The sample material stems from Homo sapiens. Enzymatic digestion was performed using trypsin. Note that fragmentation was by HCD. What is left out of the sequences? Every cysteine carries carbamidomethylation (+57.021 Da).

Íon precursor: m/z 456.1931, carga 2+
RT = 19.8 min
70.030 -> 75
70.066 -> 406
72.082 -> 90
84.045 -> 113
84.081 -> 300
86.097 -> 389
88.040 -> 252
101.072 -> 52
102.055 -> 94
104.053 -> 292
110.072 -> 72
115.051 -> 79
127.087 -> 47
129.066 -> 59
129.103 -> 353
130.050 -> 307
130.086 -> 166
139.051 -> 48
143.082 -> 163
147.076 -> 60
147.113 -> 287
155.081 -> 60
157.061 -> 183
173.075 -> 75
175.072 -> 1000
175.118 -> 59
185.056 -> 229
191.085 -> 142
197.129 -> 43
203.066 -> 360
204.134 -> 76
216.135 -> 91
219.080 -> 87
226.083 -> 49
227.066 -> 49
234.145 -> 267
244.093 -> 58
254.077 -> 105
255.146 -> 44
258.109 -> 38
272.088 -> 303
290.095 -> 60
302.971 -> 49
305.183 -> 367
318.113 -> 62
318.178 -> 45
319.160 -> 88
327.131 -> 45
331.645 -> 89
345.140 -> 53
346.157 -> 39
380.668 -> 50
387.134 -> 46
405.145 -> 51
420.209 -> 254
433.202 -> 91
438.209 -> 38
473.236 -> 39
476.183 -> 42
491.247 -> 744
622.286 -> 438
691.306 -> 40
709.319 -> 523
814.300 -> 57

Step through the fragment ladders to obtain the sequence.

Converting the precursor at m/z 456.1931 (2+) to neutral mass gives 910.372 Da.

In the y series, reading runs from the C-terminus and begins at water plus a proton (19.018):
y1 147.113: +128.095 = K
y2 234.145: +87.032 = S
y3 305.183: +71.038 = A
y4 420.209: +115.026 = D
y5 491.247: +71.038 = A
y6 622.286: +131.039 = M
y7 709.319: +87.033 = S
What remains between the final y ion and the whole peptide (MH+)? 202.06 = possibly A + M, or D + S (order not shown)

Series: b; read from: N-terminus; start: a proton (1.007):
b2 203.066: +202.059 = possibly A + M, or D + S (order not shown)
b3 290.095: +87.029 = S

Partial sequence: (202.059 Da)SMADASK.

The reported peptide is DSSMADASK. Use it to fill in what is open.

DS accounts for the 202.059 gap (calc. 202.059).
The peptide's calculated mass is 910.370 Da.

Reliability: secure, 99%
Ion assignments: y1 +K = 147.113 | y2 +S = 234.145 | y3 +A = 305.183 | y4 +D = 420.209 | y5 +A = 491.247 | y6 +M = 622.286 | y7 +S = 709.319 | b2 +DS = 203.066 | b3 +S = 290.095 | y1-H2O = 129.103 | y1-NH3 = 130.086 | y2-H2O = 216.135 | y5-H2O = 473.236 | y7-H2O = 691.306 | y7-H2O++ = 346.157 | b2-H2O = 185.056 | b3-H2O = 272.088 | a1 = 88.040 | a2 = 175.072 | int SM-CO = 191.085 | int SM = 219.080 | int ADA = 258.109 | int MAD = 318.113 | int ADAS = 345.140 | int SMAD = 405.145 | imm(K-NH3) = 84.081 | imm(M) = 104.053